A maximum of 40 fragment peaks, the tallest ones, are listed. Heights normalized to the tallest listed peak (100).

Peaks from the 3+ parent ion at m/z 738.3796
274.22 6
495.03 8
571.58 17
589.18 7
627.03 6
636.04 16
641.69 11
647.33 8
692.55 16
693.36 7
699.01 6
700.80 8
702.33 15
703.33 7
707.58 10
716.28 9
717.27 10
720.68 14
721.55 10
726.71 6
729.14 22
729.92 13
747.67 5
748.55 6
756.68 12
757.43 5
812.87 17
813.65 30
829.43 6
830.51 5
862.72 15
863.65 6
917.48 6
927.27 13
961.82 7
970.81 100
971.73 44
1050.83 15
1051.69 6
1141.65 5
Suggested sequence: IC[+57.0215]SEVLQLEPDNVNALKDR
Conf.: 99%
Could also be: nothing close
Modified residues: carbamidomethylation on C2
Elemental formula: C93H157N27O33S
Calculated monoisotopic mass: 2212.1158 Da
Mass error: +0.5 ppm
Intensity explained: 53%
Cleavages seen: 10 of 18
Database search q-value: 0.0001
Observed mass: 2212.117 Da
Order taken from the database: P10-V13, N14-R19
Peak labels:
274.22: b2
571.58: y10^2
589.18: b5
636.04: y11^2
647.33: y17^3
692.55: y12^2
700.80: y18^3
702.33: b6
703.33: b6+i
716.28: y6
756.68: y13^2
812.87: y14^2
862.72: y15^2
927.27: y16^2
970.81: y17^2
1050.83: y18^2
1141.65: y10

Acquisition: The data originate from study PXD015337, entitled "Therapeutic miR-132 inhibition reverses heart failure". The biological source of the sample is Rattus norvegicus. Neonatal rat cardiomyocytes were transfected with pre-miR-132 or a negative control miRNA to study how miR-132 overexpression changes the membrane proteome. The proteomic data support a larger study of antimiR-132 as a heart failure therapy. Conditions of this sample: material: neonatal rat cardiomyocytes, membrane protein fraction. The peptides result from digestion with trypsin. Mass spectrometer: Orbitrap Fusion Lumos. The fragment scans are low resolution (about ±0.5 m/z).